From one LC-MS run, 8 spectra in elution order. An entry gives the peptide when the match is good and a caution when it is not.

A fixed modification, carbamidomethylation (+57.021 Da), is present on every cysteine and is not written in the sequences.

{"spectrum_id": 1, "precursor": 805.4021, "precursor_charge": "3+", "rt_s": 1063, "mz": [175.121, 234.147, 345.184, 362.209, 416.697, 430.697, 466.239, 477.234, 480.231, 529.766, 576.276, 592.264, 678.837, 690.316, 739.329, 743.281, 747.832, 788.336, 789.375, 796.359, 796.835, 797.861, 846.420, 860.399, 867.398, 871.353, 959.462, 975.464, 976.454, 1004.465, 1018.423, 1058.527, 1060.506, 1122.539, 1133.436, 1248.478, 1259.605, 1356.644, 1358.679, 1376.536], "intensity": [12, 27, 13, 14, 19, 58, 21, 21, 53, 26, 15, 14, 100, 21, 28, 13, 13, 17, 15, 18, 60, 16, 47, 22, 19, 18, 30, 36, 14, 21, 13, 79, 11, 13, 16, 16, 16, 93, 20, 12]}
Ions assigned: y(1) at 175.121; b(9)++ at 430.697; b(10)++ at 480.231; b(11)++ at 529.766; y(5) at 576.276; y(15)++ at 678.837; y(9) at 846.420; b(9) at 860.399; b(10) at 959.462; y(10) at 975.464; b(11) at 1058.527; y(14) at 1259.605
Potential peptides: {"AQGGHSQGHVVPGGGLEGGGVASQDR": "good"}
Error: +15.0 ppm
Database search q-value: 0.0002
Neutral mass: 2413.184 Da
Peptide ends: one end was not made by the enzyme

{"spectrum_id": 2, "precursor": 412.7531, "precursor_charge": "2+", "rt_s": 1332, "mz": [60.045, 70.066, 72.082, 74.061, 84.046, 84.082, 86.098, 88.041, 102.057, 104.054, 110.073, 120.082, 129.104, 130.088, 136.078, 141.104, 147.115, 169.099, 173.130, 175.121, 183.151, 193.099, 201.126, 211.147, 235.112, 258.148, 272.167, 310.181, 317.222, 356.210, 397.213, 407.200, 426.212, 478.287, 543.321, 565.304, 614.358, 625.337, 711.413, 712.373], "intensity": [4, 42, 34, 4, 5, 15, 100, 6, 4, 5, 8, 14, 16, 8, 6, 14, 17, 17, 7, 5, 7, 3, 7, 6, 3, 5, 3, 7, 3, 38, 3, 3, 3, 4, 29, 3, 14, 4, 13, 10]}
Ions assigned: imm P at 70.066; imm E-H2O at 84.046; imm K-NH3 at 84.082; imm L/I at 86.098; imm E at 102.057; y(1)-H2O at 129.104; y(1)-NH3 at 130.088; int. PA-CO at 141.104; y(1) at 147.115; int. PA at 169.099; a(2) at 183.151; b(2) at 211.147; y(5)++ at 272.167; y(3) at 317.222; y(7)++ at 356.210; int. PEGL at 397.213; y(5) at 543.321; b(6) at 565.304; y(6) at 614.358; y(7) at 711.413
Potential peptides: {"LPAPEGLK": "firm"}
Error: +13.7 ppm
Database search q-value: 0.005
Neutral mass: 823.492 Da
Peptide ends: one end was not made by the enzyme

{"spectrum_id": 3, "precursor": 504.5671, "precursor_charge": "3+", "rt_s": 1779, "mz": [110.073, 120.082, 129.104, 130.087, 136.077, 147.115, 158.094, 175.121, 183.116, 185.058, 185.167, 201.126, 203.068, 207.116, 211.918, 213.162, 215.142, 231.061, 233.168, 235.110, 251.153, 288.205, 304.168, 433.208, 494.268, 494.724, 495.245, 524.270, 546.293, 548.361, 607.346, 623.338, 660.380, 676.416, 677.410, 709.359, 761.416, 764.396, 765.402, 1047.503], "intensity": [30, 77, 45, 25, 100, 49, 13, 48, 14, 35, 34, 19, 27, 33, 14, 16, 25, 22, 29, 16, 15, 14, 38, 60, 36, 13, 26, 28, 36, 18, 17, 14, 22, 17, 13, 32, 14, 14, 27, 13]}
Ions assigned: imm H at 110.073; imm F at 120.082; y(1)-H2O at 129.104; y(1)-NH3 at 130.087; y(1) at 147.115; a(2) at 203.068; b(2) at 231.061; y(5) at 623.338; y(9) at 1047.503
Potential peptides: {"DDSFSEAHSEFLK": "fair"}
Neutral mass: 1510.679 Da

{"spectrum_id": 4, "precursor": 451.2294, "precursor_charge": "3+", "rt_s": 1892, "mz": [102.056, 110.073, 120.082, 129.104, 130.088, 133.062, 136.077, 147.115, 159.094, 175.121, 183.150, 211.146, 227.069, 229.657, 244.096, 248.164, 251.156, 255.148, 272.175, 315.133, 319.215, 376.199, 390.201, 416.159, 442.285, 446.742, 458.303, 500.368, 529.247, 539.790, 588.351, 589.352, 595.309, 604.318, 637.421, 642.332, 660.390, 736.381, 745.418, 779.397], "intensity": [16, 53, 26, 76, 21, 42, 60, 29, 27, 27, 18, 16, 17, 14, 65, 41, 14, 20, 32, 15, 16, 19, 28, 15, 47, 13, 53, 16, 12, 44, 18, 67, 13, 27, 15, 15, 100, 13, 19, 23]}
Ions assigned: imm E at 102.056; imm F at 120.082; imm Y at 136.077; imm W at 159.094; y(1) at 175.121; y(2)-NH3 at 255.148; y(2) at 272.175; y(8)++ at 539.790; y(9)-H2O++ at 595.309; y(6) at 736.381
Potential peptides: {"GSEWRPFGYPR": "firm"}
Error: +14.4 ppm
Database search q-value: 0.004
Neutral mass: 1350.666 Da
Peptide ends: one end was not made by the enzyme

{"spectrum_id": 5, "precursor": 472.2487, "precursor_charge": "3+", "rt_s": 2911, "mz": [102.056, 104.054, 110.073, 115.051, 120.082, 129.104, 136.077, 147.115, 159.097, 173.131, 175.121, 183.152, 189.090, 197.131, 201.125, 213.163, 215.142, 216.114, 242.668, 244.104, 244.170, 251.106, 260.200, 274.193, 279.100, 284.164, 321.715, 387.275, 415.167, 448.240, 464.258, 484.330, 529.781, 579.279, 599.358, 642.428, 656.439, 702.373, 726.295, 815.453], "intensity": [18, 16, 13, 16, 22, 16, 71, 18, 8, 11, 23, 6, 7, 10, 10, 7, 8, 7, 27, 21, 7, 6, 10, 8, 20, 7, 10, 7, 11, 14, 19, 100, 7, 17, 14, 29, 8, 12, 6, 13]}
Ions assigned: imm E at 102.056; imm H at 110.073; b(2) at 115.051; y(1)-H2O at 129.104; imm Y at 136.077; y(1) at 147.115; y(4) at 464.258; y(9)++ at 529.781; y(6) at 702.373; y(7) at 815.453
Potential peptides: {"GGELGWLTHPYGK": "good"}
Error: +14.2 ppm
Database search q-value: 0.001
Neutral mass: 1413.724 Da
Peptide ends: one end was not made by the enzyme

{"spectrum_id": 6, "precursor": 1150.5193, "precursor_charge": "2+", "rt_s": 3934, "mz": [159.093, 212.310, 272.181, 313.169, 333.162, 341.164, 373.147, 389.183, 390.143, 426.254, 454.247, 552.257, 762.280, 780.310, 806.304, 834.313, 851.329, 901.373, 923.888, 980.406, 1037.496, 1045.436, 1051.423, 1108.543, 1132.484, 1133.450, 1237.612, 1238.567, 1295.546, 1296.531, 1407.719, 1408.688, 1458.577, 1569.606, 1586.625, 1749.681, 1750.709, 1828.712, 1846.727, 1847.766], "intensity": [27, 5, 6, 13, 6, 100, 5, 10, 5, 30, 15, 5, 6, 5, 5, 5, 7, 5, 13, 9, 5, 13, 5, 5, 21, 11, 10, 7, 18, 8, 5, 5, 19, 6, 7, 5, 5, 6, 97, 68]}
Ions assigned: imm W at 159.093; a(3) at 313.169; b(3) at 341.164; int. PYQ at 389.183; b(4) at 454.247; y(7) at 901.373; y(15)++ at 923.888; y(16)++ at 980.406; y(9) at 1045.436; b(10)-NH3 at 1238.567; y(11) at 1295.546; y(12) at 1458.577; y(13)-NH3 at 1569.606; y(13) at 1586.625; y(14) at 1749.681; y(15)-H2O at 1828.712; y(15) at 1846.727
Potential peptides: {"GPWIPYQYYSGSCENTYSK": "good"}
Error: +15.2 ppm
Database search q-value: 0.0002
Neutral mass: 2299.024 Da
Peptide ends: one end was not made by the enzyme

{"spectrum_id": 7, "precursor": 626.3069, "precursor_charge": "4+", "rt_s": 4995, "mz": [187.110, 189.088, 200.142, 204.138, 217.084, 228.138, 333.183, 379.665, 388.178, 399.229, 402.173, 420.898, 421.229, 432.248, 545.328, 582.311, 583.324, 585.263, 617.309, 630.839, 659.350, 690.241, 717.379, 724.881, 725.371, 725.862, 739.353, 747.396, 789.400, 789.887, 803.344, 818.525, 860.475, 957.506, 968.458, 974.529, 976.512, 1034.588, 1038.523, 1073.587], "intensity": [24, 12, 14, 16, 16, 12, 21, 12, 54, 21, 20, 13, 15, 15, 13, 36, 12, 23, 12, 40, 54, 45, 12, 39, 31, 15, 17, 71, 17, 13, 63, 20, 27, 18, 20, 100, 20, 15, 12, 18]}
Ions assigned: y(11)+++ at 420.898; y(11)+++ isotope at 421.229; y(10)++ at 582.311; b(5) at 585.263; y(11)++ at 630.839; y(12)++ at 659.350; y(13)++ at 724.881; y(14)++ at 789.400
Potential peptides: {"GHFGWPGWEMGPPGNWSPRPPR": "tentative"}
Neutral mass: 2501.198 Da

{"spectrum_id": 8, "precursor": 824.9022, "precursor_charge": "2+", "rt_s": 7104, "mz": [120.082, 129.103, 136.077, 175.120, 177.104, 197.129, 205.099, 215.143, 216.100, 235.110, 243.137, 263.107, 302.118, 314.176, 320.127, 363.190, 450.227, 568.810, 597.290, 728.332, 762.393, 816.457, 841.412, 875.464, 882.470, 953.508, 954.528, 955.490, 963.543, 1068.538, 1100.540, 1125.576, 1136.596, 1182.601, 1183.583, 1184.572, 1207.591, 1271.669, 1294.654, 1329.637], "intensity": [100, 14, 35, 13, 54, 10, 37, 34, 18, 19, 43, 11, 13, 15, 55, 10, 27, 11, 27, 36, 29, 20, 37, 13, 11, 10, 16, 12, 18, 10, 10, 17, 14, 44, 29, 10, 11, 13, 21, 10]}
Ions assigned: imm F at 120.082; y(1)-H2O at 129.103; a(2) at 177.104; b(2) at 205.099; int. FS at 235.110; int. FD at 263.107; b(3)-H2O at 302.118; b(3) at 320.127; y(3) at 363.190; y(4) at 450.227; y(5) at 597.290; y(6) at 728.332; y(7) at 841.412; y(9) at 1068.538; y(10) at 1125.576; y(11) at 1182.601; y(12) at 1329.637
Potential peptides: {"GFDFGGNIIMFSTDK": "firm"}
Error: +17.9 ppm
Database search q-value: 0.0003
Neutral mass: 1647.790 Da
Peptide ends: one end was not made by the enzyme

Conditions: Sample: Homo sapiens. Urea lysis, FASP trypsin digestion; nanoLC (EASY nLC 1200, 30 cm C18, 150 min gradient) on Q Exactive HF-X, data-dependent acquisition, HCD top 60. Recorded for this sample: strain: HK-2; material: cells; treatment: sodium oxalate. The proteins underwent trypsin digestion. Note that fragmentation was by HCD.